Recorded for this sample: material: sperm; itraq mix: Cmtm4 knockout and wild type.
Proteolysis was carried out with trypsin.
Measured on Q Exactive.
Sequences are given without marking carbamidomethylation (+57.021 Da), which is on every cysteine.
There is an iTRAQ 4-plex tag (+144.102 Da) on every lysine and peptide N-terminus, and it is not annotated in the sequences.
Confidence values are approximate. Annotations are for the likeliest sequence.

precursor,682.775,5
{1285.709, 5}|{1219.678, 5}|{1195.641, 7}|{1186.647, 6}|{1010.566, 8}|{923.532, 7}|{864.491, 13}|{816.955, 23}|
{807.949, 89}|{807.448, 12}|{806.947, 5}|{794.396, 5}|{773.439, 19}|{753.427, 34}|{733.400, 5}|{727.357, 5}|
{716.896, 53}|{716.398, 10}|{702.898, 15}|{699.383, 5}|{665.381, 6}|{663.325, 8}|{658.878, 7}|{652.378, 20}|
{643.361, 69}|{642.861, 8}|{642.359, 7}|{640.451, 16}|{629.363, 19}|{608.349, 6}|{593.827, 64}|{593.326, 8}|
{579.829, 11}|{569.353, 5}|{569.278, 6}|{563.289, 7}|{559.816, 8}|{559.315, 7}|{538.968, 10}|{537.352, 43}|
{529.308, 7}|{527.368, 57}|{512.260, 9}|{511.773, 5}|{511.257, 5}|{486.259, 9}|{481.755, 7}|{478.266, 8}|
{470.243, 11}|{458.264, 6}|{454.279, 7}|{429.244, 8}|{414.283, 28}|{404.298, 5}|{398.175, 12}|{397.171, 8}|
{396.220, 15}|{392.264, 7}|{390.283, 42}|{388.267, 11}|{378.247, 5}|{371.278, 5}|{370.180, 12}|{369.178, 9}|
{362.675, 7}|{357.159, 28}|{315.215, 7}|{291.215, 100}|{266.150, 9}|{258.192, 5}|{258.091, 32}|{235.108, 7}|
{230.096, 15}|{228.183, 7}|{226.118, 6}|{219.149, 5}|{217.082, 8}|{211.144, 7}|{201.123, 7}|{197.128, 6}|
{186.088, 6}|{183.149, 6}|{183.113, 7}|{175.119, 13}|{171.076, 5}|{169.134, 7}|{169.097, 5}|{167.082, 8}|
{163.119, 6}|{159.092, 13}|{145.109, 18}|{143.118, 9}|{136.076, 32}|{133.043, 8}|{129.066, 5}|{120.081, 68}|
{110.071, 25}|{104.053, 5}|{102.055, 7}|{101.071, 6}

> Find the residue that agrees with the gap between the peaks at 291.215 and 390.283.
A difference of 99.068 is observed; it matches valine (V), residue mass 99.068.

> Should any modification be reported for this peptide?
Modifications to report: none.

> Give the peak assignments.
291.215 = y1, 390.283 = y2, 537.352 = y3, 652.378 = y4, 753.427 = y5, 923.532 = y7, 1010.566 = y8, 1195.641 = y10, 486.259 = b3, 529.308 = b7^2, 1186.647 = b8, 593.827 = b8^2, 396.220 = b8^3, 1285.709 = b9, 643.361 = b9^2, 429.244 = b9^3, 716.896 = b10^2, 478.266 = b10^3, 773.439 = b11^2, 816.955 = b12^2, 807.949 = b12-H2O^2, 864.491 = b13-H2O^2, 458.264 = a3, 183.113 = int(LS-H2O), 183.149 = int(IP-CO), 186.088 = int(GQ), 201.123 = int(LS), 211.144 = int(IP), 217.082 = int(TD), 230.096 = int(PC-CO), 258.091 = int(PC), 357.159 = int(PCV), 470.243 = int(IPCV), 101.071 = imm(Q), 102.055 = imm(E), 110.071 = imm(H), 120.081 = imm(F), 133.043 = imm(C(cam)), 145.109 = whole tag

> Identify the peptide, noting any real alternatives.
GFHGIKEEVFLSIPCVLGQSGITDFVK
How sure: very high, 99%

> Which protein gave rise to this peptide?
L-lactate dehydrogenase C chain (Ldhc, P00342), residues 279 to 305.

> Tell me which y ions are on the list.
y1, y2, y3, y4, y5, y7, y8 and y10.

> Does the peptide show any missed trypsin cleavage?
No cut occurred after K6, so the count is 1.